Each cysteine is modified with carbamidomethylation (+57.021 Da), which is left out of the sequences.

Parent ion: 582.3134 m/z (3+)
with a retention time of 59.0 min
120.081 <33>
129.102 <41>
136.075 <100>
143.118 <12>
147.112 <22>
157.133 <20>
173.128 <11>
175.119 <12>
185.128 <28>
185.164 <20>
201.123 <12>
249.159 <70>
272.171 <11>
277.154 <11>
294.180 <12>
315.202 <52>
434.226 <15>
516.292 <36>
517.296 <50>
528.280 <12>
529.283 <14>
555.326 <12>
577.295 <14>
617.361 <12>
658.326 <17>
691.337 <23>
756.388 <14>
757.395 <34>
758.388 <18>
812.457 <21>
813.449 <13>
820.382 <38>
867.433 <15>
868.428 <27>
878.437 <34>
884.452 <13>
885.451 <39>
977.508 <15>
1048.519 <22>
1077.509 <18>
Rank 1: GKQQLISGIENFDPAK
Estimated probability: 0.99
Next best: none
Modifications: none
Chemical formula: C77H125N21O25
Theoretical neutral mass: 1743.9155 Da
Explained intensity: 29%
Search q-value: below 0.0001
Source protein: Thymosin beta (100113623, A0A7M7G5R1)
Residues: 91-106
Peak identities:
- 147.112: y1
- 315.202: y3
- 577.295: y5
- 691.337: y6
- 820.382: y7
- 1077.509: y10
- 555.326: b5
- 812.457: b8
- 129.102: y1-H2O
- 201.123: y2-NH3
- 120.081: immonium F

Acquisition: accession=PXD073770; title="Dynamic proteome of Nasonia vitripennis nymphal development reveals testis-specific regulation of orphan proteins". The sample was sourced from Nasonia vitripennis. Proteins were digested with trypsin. Instrument used: Q Exactive HF.